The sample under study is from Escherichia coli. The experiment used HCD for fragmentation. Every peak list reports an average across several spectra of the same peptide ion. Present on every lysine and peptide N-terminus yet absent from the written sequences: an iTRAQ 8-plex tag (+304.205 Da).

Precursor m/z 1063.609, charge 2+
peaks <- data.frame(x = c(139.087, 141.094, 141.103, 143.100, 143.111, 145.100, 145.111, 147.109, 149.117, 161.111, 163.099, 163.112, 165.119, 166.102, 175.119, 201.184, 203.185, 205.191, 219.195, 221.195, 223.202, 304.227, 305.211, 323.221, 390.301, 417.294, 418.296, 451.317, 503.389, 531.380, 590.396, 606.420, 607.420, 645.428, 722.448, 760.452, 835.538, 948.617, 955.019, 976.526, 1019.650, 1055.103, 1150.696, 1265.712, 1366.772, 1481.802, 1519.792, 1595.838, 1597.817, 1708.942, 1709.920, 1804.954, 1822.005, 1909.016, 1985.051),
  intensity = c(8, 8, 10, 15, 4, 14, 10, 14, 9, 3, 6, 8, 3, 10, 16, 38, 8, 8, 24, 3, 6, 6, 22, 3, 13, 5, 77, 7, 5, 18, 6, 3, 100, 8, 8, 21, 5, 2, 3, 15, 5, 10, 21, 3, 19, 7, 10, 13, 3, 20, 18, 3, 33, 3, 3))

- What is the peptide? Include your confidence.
  LLNDTDMAIIDKR [secure, 99%]

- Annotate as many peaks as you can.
  175.119 [y1+ +R], 607.420 [y2+ +K], 722.448 [y3+ +D], 835.538 [y4+ +I], 948.617 [y5+ +I], 1019.650 [y6+ +A], 1150.696 [y7+ +M], 1265.712 [y8+ +D], 1366.772 [y9+ +T], 1481.802 [y10+ +D], 1595.838 [y11+ +N], 1708.942 [y12+ +L], 418.296 [b1+ +L], 531.380 [b2+ +L], 645.428 [b3+ +N], 760.452 [b4+ +D], 976.526 [b6+ +TD], 1519.792 [b11+], 590.396 [y2-NH3+], 390.301 [a1+], 503.389 [a2+], 1055.103 [prec-NH3++], 305.211 [cleaved tag], 1709.920 [y12+ iso1]

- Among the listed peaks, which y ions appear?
  y1, y2, y3, y4, y5, y6, y7, y8, y9, y10, y11 and y12.

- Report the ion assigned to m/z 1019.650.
  m/z 1019.650 is labelled y6+, which refers to the last 6 residues (AIIDKR), charge 1+.

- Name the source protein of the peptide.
  Ribose-phosphate pyrophosphokinase (prs, P0A717), residues 183 to 195.

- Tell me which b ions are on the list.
  b1, b2, b3, b4, b6 and b11.